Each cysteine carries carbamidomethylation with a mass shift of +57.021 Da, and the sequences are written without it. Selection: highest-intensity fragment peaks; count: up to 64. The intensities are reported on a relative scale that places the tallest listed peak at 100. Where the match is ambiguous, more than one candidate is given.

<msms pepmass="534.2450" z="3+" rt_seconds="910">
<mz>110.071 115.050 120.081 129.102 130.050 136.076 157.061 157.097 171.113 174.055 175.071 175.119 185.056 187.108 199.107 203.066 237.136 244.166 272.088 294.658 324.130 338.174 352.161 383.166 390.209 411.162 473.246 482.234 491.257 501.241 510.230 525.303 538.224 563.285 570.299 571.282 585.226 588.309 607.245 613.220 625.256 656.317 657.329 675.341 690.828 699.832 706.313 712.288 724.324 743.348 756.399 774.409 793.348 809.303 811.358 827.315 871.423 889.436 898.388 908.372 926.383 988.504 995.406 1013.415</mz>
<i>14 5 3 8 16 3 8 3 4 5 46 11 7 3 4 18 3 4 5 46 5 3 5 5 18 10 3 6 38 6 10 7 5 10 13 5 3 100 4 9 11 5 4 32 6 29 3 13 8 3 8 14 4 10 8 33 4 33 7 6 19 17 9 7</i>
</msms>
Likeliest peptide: DSSGQ[+0.9840]HVDVSPTSQR (high)
Modified residues: deamidation on Q5 | Calculated mass: 1599.7125 Da | Mass error: +0.4 ppm | Matched intensity: 83% | Cleavages seen: 12 of 14 | Protein match: Aconitate hydratase, mitochondrial (ACO2, Q99798) | Position in protein: 550-564 | Species: Homo sapiens | Precursor neutral mass: 1599.713 Da | Order not fixed by the main ion series: G4-Q5, S13-Q14
Peak assignments: y5 (588.309), y5++ (294.658), a2 (175.071), y4 (491.257), y8 (889.436), b8 (827.315), y6 (675.341), y13++ (699.832), b9 (926.383), y3 (390.209), b2 (203.066), y9 (988.504), y7 (774.409), imm H (110.071), y5-H2O (570.299), b7 (712.288), y1 (175.119), int. SGQ[+0.9840]H (411.162), y10++ (563.285), b8-H2O (809.303), b10-H2O (995.406), b6 (613.220), y7-H2O (756.399), b10 (1013.415), a9 (898.388), b2-H2O (185.056), y13-H2O++ (690.828), b9-H2O (908.372), int. GQ[+0.9840]H (324.130), y5-NH3 (571.282), y12++ (656.317), b3-H2O (272.088), int. HVD (352.161), int. PT-CO (171.113), y6-H2O (657.329), y8-H2O (871.423), int. PT (199.107), y6++ (338.174), int. HV (237.136), y14++ (743.348), y4-H2O (473.246), a6 (585.226), int. VS (187.108)

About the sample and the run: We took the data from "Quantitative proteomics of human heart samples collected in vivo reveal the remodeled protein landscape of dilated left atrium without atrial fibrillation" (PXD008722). Species sampled: Homo sapiens. The peptides come from proteins digested with trypsin. MS2 spectra: HCD, acquired on Q Exactive.